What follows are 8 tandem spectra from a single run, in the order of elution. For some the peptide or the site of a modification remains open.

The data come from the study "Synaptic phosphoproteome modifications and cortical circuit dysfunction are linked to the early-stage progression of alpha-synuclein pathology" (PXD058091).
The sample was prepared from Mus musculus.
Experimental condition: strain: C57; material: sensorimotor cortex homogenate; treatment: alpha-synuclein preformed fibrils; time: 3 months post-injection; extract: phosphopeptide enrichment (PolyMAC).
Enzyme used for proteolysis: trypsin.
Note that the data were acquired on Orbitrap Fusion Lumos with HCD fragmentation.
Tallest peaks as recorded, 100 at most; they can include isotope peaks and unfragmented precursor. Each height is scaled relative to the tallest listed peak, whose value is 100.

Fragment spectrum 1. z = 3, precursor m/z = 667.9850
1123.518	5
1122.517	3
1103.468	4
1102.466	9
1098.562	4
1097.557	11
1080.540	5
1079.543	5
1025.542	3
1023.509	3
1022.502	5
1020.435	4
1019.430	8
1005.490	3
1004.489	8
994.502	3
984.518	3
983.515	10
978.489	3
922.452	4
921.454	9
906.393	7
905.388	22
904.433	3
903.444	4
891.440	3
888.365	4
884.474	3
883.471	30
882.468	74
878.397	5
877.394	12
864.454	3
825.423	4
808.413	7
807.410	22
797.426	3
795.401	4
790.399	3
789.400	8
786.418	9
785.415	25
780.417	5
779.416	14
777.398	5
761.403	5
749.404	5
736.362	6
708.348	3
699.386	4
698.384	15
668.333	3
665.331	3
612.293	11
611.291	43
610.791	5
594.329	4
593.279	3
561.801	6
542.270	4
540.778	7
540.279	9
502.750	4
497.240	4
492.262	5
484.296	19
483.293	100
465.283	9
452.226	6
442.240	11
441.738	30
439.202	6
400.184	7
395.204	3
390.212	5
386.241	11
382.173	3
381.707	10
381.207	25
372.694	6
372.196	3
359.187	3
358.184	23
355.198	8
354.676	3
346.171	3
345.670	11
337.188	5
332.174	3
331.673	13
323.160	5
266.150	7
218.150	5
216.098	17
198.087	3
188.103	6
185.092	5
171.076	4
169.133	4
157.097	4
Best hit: NSRPSS[Phospho]PVNTPSSQPPAAK 0.98
Modified residues: phosphorylation on S6
Mass error: +0.7 ppm
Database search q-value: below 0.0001
Species: Mus musculus
Ion assignments: y2 218.150; y4 386.241; y5 483.293; y7 698.384; y8 785.415; y9 882.468; y9^2+ 441.738; y10 983.515; y10^2+ 492.262; y11 1097.557; b3 358.184; b5 542.270; b8 905.388; b9 1019.430; y6-NH3 594.329; y9-H2O 864.454; y11-H2O 1079.543; y11-NH3 1080.540; y11-H2O^2+ 540.279; b6-H3PO4 611.291; b7-H3PO4 708.348; b7-H3PO4^2+ 354.676; b8-H3PO4 807.410; b8-NH3 888.365; b9-H3PO4 921.454; b10-H3PO4 1022.502; b10-H2O 1102.466; a8 877.394; internal PS-CO 157.097; internal PS 185.092; internal NT-CO 188.103; internal NT-H2O 198.087; internal NT 216.098; internal PPA 266.150; internal PPAA 337.188; internal NTPS 400.184; internal PSSQP 497.240; b3 iso1 359.187; y9^2+ iso1 442.240; y5 iso1 484.296; y11-H2O^2+ iso1 540.778; b6-H3PO4 iso1 612.293; y7 iso1 699.386; y8 iso1 786.418; b8-H3PO4 iso1 808.413; a8 iso1 878.397; y9 iso1 883.471; y9 iso2 884.474; b8 iso1 906.393; b9-H3PO4 iso1 922.452; y10 iso1 984.518; b9 iso1 1020.435; b10-H3PO4 iso1 1023.509; y11 iso1 1098.562; b10-H2O iso1 1103.468

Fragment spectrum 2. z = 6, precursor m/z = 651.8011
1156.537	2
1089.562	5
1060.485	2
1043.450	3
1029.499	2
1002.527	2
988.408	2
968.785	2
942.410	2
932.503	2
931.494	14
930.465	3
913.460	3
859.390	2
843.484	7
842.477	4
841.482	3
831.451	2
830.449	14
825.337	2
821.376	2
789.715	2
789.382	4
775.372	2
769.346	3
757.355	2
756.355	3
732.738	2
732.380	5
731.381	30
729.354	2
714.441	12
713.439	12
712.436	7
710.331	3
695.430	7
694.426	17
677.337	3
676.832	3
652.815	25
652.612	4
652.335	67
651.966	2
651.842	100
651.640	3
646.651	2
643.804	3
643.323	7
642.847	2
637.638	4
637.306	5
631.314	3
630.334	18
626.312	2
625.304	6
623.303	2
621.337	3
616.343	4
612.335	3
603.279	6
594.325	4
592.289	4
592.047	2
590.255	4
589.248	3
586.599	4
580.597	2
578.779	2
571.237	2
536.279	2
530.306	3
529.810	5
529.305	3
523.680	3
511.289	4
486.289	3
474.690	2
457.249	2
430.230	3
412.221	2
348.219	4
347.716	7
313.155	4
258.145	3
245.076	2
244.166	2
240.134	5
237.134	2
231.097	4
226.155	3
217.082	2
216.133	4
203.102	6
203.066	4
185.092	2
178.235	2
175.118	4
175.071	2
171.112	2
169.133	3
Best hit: TEQASEEHEQETAAPEHEGTHPKPVLTADMPHSER 0.90
Modified residues: none
Mass error: +1.8 ppm
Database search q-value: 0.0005
Species: Mus musculus
Ion assignments: y1 175.118; y5 625.304; y5^2+ 313.155; y6 756.355; y8 942.410; y9 1043.450; y10 1156.537; y10^2+ 578.779; y12^2+ 676.832; b2 231.097; a2 203.102; y5 iso1 626.312; y12^2+ iso1 677.337; y6 iso1 757.355

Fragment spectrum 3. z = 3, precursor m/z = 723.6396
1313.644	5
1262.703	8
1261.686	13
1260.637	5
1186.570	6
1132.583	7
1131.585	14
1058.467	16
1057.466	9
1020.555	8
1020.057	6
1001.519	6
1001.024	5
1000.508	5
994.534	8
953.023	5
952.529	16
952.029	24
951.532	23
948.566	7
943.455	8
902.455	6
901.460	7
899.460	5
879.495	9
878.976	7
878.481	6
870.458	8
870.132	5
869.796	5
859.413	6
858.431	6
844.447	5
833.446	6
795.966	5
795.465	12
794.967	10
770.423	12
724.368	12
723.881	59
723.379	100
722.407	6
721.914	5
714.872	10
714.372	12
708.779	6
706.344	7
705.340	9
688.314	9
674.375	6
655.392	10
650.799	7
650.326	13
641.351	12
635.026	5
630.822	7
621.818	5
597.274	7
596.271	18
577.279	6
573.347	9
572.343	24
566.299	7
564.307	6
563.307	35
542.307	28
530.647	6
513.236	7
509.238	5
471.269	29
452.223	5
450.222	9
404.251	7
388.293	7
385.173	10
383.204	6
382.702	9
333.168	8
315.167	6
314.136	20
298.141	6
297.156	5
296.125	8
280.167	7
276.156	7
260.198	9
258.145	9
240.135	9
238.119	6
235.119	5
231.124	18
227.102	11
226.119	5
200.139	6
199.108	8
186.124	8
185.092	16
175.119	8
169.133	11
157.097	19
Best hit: RHSS[Phospho]LPTES[Phospho]DEDIAPAQR 0.40 or RHSS[Phospho]LPT[Phospho]ESDEDIAPAQR 0.20 or RHS[Phospho]SLPTES[Phospho]DEDIAPAQR 0.20 or RHS[Phospho]SLPT[Phospho]ESDEDIAPAQR 0.10
Species: Mus musculus
Ion assignments, assuming the first: y1 175.119; y4 471.269; y5 542.307; y6 655.392; y7 770.423; y8 899.460; b2-H2O 276.156; b4-H3PO4 450.222; b5-H3PO4 563.307; b12-H3PO4^2+ 708.779; b5-H3PO4 iso1 564.307

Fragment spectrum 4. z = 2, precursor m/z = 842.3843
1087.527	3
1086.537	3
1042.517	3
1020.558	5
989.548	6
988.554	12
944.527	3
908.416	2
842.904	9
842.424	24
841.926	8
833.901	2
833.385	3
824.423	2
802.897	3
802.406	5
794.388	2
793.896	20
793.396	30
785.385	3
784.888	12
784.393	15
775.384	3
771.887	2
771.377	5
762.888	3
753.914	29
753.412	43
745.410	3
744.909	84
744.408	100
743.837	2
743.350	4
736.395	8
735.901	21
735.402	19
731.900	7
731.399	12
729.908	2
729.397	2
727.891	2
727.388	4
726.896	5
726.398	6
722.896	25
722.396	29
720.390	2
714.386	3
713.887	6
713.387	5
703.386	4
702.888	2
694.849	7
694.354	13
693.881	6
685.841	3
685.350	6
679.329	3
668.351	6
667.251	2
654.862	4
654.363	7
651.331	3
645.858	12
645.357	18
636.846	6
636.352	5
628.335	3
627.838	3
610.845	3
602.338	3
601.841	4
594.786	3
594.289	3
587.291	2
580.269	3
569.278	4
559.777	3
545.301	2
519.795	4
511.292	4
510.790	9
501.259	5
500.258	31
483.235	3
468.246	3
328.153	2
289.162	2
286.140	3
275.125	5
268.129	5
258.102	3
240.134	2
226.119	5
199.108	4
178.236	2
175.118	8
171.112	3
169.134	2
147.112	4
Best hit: TPSIS[Phospho]PVRVS[Phospho]PNNR 0.95
Modified residues: phosphorylation on S5 and phosphorylation on S10
Mass error: -0.1 ppm
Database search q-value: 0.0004
Species: Mus musculus
Ion assignments: y1 175.118; y2 289.162; y4 500.258; y5 667.251; y9^2+ 559.777; b2 199.108; b3 286.140; y4-NH3 483.235; y5-H3PO4 569.278; y6-H3PO4 668.351; y9-H3PO4 1020.558; y9-H3PO4^2+ 510.790; y10-H3PO4^2+ 594.289; b3-H2O 268.129; b5-H3PO4 468.246; b10-H3PO4 1086.537; a2 171.112; prec-H3PO4^2+ 793.396; prec-H2O^2+ 833.385; y4 iso1 501.259; y9-H3PO4^2+ iso1 511.292; y10-H3PO4^2+ iso1 594.786; prec-H3PO4^2+ iso1 793.896

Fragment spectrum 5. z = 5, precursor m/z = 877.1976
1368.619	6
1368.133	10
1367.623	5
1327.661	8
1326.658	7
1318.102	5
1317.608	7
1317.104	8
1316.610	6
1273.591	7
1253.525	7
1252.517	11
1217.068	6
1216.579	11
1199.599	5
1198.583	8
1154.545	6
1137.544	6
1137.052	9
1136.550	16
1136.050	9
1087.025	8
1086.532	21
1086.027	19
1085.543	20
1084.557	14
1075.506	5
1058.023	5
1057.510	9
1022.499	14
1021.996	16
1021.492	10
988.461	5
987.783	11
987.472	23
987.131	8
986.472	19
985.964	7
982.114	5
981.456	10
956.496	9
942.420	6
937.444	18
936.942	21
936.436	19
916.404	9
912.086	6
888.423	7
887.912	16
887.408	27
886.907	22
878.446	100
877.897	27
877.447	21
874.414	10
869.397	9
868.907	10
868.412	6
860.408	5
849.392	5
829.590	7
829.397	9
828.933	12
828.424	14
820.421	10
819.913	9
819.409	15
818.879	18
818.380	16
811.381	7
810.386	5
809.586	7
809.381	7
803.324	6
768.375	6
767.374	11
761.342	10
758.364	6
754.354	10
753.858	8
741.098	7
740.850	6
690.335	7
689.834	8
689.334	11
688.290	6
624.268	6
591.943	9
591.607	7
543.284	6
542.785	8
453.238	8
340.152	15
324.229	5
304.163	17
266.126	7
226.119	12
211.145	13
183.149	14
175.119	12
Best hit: [Acetyl]-AEPLLTEHQHQPQTSNC[Carbamidomethyl]TGAAVVHEEHTSERPPS[Phospho]AEER 0.80
Ion assignments: y1 175.119; y2 304.163; y15^3+ 624.268; b3 340.152; b4 453.238; b10 1198.583; b11 1326.658; y7-H3PO4 767.374; y12-H3PO4^2+ 689.334; y13-H3PO4^2+ 753.858; y15-H3PO4^2+ 886.907; y16-H3PO4^2+ 936.436; y17-H3PO4^2+ 985.964; y18-H3PO4^2+ 1021.492; y20-H3PO4^2+ 1085.543; y21-H3PO4^2+ 1136.050; b14-NH3^2+ 818.380; b24-NH3^2+ 1316.610; internal PLL 324.229; y12-H3PO4^2+ iso1 689.834; y12-H3PO4^2+ iso2 690.335; y13-H3PO4^2+ iso1 754.354; y7-H3PO4 iso1 768.375; b14-NH3^2+ iso1 818.879; y15-H3PO4^2+ iso1 887.408; y15-H3PO4^2+ iso2 887.912; y16-H3PO4^2+ iso1 936.942; y16-H3PO4^2+ iso2 937.444; y18-H3PO4^2+ iso1 1021.996; y18-H3PO4^2+ iso2 1022.499; y21-H3PO4^2+ iso1 1136.550; y21-H3PO4^2+ iso2 1137.052; y21-H3PO4^2+ iso3 1137.544; b24-NH3^2+ iso1 1317.104; b24-NH3^2+ iso2 1317.608; b24-NH3^2+ iso3 1318.102; b11 iso1 1327.661

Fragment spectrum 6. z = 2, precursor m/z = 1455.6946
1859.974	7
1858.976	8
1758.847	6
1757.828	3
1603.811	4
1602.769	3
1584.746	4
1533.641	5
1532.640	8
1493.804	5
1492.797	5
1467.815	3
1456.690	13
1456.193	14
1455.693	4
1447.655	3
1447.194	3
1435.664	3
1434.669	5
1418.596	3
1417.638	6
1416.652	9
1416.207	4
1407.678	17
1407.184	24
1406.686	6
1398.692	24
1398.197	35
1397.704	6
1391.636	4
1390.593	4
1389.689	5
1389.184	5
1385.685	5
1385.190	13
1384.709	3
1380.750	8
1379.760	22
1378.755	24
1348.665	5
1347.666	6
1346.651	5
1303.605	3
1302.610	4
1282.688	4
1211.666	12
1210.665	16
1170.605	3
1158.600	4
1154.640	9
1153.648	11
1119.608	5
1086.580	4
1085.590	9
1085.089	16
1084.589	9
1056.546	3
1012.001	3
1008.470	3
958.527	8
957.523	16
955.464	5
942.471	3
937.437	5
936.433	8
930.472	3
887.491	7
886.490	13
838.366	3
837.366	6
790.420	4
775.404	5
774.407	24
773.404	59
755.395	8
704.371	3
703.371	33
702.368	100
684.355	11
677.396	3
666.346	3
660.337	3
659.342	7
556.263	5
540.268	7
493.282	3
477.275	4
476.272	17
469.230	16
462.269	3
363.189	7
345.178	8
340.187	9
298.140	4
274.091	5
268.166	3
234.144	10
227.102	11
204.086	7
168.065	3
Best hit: SEEETS[Phospho]PLVTHQNPAGPVAIAPELESK 0.70 or SEEET[Phospho]SPLVTHQNPAGPVAIAPELESK 0.20 or S[Phospho]EEETSPLVTHQNPAGPVAIAPELESK 0.10
Species: Mus musculus
Ion assignments, assuming the first: y2 234.144; y3 363.189; y4 476.272; y6 702.368; y7 773.404; y8 886.490; y9 957.523; y11 1153.648; y12 1210.665; y14 1378.755; y15 1492.797; y18 1858.976; y21^2+ 1084.589; y25^2+ 1347.666; b12 1418.596; b13 1532.640; y3-H2O 345.178; y6-H2O 684.355; y7-H2O 755.395; y16-NH3 1603.811; b13-H3PO4 1434.669; a12 1390.593; prec-H3PO4^2+ 1406.686; prec-NH3^2+ 1447.194; prec^2+ 1455.693; internal PE 227.102; internal PVA 268.166; internal APE 298.140; internal PEL 340.187; internal PELE 469.230; internal PELES 556.263; y4 iso1 477.275; y6 iso1 703.371; y6 iso2 704.371; y7 iso1 774.407; y7 iso2 775.404; y8 iso1 887.491; y9 iso1 958.527; y21^2+ iso1 1085.089; y21^2+ iso2 1085.590; y12 iso1 1211.666; y14 iso1 1379.760; b13-H3PO4 iso1 1435.664; y15 iso1 1493.804; b13 iso1 1533.641; y18 iso1 1859.974

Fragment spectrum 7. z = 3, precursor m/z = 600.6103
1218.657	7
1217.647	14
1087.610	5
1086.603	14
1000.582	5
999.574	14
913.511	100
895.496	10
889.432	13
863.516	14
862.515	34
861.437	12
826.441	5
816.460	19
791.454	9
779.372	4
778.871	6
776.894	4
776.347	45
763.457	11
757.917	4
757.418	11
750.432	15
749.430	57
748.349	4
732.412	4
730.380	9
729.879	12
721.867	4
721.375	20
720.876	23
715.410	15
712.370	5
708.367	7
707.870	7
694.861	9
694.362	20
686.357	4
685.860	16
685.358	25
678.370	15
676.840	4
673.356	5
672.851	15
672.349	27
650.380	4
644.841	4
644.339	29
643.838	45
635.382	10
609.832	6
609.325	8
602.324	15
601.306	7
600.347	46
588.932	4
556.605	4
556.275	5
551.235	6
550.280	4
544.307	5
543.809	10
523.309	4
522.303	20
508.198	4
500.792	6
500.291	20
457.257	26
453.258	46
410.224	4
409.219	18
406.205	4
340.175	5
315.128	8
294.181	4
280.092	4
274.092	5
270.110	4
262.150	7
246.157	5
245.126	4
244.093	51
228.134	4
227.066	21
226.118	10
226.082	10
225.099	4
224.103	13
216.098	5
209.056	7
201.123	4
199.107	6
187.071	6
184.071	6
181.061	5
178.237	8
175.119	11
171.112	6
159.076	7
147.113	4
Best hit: DQATS[Phospho]MSHINLLFSR 0.99
Modified residues: phosphorylation on S5
Mass error: +1.0 ppm
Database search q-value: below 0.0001
Species: Mus musculus
Ion assignments: y1 175.119; y2 262.150; y3 409.219; y4 522.303; y5 635.382; y6 749.430; y7 862.515; y8 999.574; y8^2+ 500.291; y9 1086.603; y9^2+ 543.809; y10 1217.647; y10^2+ 609.325; y13^2+ 778.871; b2 244.093; b3 315.128; y2-NH3 245.126; y11-H3PO4^2+ 643.838; y12-H3PO4^2+ 694.362; y13-H3PO4^2+ 729.879; b2-H2O 226.082; b2-NH3 227.066; a2 216.098; y3 iso1 410.224; y8^2+ iso1 500.792; y4 iso1 523.309; y9^2+ iso1 544.307; y10^2+ iso1 609.832; y11-H3PO4^2+ iso1 644.339; y11-H3PO4^2+ iso2 644.841; y12-H3PO4^2+ iso1 694.861; y13-H3PO4^2+ iso1 730.380; y6 iso1 750.432; y13^2+ iso1 779.372; y7 iso1 863.516; y8 iso1 1000.582; y9 iso1 1087.610; y10 iso1 1218.657

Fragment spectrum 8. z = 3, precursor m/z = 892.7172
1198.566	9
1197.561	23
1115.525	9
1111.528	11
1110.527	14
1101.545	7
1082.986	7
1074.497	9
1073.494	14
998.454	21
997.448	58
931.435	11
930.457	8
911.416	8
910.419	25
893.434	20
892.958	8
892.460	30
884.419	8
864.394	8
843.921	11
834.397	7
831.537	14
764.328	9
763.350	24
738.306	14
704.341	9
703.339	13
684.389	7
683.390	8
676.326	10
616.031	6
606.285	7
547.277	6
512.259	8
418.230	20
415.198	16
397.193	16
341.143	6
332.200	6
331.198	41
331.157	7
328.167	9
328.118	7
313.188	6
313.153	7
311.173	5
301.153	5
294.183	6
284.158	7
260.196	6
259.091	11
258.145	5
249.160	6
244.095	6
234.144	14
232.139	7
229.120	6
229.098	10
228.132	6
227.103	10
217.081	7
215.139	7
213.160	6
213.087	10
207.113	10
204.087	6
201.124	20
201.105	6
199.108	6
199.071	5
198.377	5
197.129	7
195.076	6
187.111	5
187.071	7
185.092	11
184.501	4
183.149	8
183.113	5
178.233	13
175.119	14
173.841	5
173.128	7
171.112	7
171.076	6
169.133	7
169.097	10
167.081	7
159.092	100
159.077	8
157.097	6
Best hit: DLWPMVS[Phospho]PEDTQSLSFSEESPSK 0.90 or DLWPMVSPEDT[Phospho]QSLSFSEESPSK 0.05
Modified residues: phosphorylation on S7
Mass error: -2.0 ppm
Species: Mus musculus
Ion assignments, assuming the first: y2 234.144; y3 331.198; y4 418.230; y5 547.277; y6 676.326; y7 763.350; y8 910.419; y9 997.448; y10 1110.527; y11 1197.561; y16^2+ 884.419; b2 229.120; b3 415.198; b4 512.259; y3-H2O 313.188; y3-H2O^2+ 157.097; y4-NH3^2+ 201.105; b3-H2O 397.193; a2 201.124; internal SP-H2O 167.081; internal SP 185.092; internal DT-H2O 199.071; internal PE-CO 199.108; internal DT 217.081; internal PE 227.103; internal EE 259.091; internal PMV 328.167; W immonium 159.092; y3 iso1 332.200; y8 iso1 911.416; y9 iso1 998.454; y10 iso1 1111.528; y11 iso1 1198.566